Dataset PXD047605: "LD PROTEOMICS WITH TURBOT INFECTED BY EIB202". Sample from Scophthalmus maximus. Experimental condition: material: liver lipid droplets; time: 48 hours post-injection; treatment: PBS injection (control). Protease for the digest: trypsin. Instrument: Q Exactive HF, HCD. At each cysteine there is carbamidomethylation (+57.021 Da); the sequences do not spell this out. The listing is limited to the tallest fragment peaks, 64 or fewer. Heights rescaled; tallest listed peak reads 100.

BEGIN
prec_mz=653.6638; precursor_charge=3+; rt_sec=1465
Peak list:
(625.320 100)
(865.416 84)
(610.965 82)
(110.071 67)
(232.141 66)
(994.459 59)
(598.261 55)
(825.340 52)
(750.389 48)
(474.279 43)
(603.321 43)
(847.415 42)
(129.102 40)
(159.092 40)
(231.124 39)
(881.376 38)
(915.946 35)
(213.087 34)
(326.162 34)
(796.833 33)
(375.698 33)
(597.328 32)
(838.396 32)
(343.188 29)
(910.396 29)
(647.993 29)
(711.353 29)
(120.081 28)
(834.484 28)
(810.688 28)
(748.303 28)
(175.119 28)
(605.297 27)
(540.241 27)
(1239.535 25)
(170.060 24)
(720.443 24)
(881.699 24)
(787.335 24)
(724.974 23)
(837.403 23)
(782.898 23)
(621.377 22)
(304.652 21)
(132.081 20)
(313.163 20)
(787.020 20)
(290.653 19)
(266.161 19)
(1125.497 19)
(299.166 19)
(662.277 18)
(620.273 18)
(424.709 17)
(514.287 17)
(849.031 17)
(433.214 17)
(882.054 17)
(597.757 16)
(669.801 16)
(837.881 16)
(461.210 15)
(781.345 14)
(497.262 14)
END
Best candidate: KHELLVNMEDFEGNKR
Confidence in the match: 99%
Chemical formula: C84H135N25O27S | Theoretical neutral mass: 1957.9680 Da | Mass error: +0.8 ppm | Share of listed intensity explained: 42% | Backbone bonds with an ion: 12 of 15 | Measured neutral mass: 1957.970 Da
Annotated peaks: 175.119 [y1 +R], 474.279 [y4 +GNK], 603.321 [y5 +E], 750.389 [y6 +F], 375.698 [y6^2+], 865.416 [y7 +D], 433.214 [y7^2+], 994.459 [y8 +E], 1125.497 [y9 +M], 1239.535 [y10 +N], 620.273 [y10^2+], 669.801 [y11^2+ +V], 782.898 [y13^2+ +LL], 847.415 [y14^2+ +E], 915.946 [y15^2+ +H], 610.965 [y15^3+], 266.161 [b2 +KH], 621.377 [b5 +ELL], 720.443 [b6 +V], 834.484 [b7 +N], 605.297 [b10^2+ +MED], 647.993 [prec-17^3+], 110.071 [H immonium], 120.081 [F immonium]